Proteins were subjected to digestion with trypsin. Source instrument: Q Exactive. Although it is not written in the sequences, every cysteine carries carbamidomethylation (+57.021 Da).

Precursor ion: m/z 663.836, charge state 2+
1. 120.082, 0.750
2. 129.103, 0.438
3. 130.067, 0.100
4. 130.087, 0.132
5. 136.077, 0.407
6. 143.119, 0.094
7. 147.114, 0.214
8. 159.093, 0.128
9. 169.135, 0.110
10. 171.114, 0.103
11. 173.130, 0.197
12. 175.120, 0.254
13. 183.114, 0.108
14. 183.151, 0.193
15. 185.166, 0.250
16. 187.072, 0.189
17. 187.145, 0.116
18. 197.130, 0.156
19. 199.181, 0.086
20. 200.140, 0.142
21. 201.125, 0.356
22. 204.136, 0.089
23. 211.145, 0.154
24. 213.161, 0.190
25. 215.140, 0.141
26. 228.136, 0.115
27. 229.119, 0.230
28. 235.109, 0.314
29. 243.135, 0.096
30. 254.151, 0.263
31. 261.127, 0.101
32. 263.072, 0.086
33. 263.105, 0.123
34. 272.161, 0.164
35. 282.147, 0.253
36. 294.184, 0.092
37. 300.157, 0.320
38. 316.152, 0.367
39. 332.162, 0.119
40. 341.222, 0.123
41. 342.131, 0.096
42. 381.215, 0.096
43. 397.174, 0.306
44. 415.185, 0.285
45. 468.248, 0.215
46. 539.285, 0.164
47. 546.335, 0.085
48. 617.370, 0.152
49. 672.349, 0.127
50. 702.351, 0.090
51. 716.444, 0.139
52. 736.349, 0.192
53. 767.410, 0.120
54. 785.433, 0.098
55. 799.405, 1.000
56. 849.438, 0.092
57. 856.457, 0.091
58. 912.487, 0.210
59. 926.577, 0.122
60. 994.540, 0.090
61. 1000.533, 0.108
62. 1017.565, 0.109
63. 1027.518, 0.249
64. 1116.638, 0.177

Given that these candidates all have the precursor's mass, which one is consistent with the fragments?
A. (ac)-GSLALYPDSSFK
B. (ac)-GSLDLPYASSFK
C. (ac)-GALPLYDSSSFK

Best fit: B

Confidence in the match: very high, 99%
Annotated peaks: 799.405 is y7, 120.082 is immonium F, 129.103 is y1-H2O, 136.077 is immonium Y, 316.152 is internal SLD, 201.125 is internal SL, 300.157 is b3, 235.109 is internal YA, 397.174 is b4-H2O, 415.185 is b4, 282.147 is b3-H2O, 1027.518 is y9, 229.119 is internal LD, 468.248 is y4, 147.114 is y1, 912.487 is y8, 173.130 is internal SL-CO, 183.151 is internal LP-CO, 187.072 is b2, 539.285 is y5, 272.161 is a3, 211.145 is internal LP, 130.087 is y1-NH3, 332.162 is internal PYA, 183.114 is internal SL-H2O, 261.127 is internal PY, 381.215 is y3, 294.184 is y2, 702.351 is y6